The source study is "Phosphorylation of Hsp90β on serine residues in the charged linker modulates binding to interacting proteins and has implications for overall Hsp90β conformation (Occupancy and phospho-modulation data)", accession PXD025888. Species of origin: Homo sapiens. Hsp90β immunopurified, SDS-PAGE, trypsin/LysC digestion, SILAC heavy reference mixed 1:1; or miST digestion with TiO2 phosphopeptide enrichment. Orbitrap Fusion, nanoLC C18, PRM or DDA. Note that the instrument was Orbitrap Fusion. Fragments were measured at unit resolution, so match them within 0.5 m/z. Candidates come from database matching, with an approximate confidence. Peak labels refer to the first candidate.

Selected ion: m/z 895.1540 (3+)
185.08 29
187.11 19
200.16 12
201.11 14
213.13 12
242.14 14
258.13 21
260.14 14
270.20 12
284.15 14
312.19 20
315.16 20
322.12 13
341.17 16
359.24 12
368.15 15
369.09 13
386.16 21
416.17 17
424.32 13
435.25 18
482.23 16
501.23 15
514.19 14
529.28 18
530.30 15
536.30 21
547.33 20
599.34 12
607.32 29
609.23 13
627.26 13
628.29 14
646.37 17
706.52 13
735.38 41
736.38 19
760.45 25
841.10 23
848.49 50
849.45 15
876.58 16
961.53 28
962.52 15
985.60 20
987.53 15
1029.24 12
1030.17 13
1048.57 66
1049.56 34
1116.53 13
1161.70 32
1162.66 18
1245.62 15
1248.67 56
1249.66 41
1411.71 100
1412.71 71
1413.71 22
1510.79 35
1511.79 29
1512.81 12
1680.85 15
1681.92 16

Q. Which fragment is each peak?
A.
* 185.08 = y1
* 200.16 = b3
* 322.12 = y2
* 368.15 = b5-H2O or y6²⁺
* 386.16 = b5
* 435.25 = y3
* 514.19 = b6
* 536.30 = y4
* 607.32 = y5
* 609.23 = b7-H2O
* 627.26 = b7
* 706.52 = y12²⁺
* 735.38 = y6
* 736.38 = y6 iso1
* 841.10 = y15²⁺
* 848.49 = y7
* 849.45 = y7 iso1
* 876.58 = y16²⁺
* 961.53 = y8
* 962.52 = y8 iso1
* 985.60 = y18²⁺
* 1029.24 = y19²⁺
* 1030.17 = b21-H2O²⁺
* 1048.57 = y9
* 1049.56 = y9 iso1
* 1161.70 = y10
* 1162.66 = y10 iso1
* 1248.67 = y11
* 1249.66 = y11 iso1
* 1411.71 = y12
* 1412.71 = y12 iso1
* 1510.79 = y13
* 1511.79 = y13 iso1
* 1680.85 = y15
* 1681.92 = y15 iso1

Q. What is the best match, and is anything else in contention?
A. GAAGEQLSFAAGLVYSLSLLQATLHR[Label:13C(6)15N(4)], 99%

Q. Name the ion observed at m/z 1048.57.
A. At m/z 1048.57 the ion is y9, which denotes the last 9 residues (SLLQATLHR), charge 1+.

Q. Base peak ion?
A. You are looking at y12 at m/z 1411.71, which corresponds to the last 12 residues (YSLSLLQATLHR), charge 1+.

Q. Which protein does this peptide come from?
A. Dynactin subunit 1 (DCTN1, Q14203), residues 644 to 669.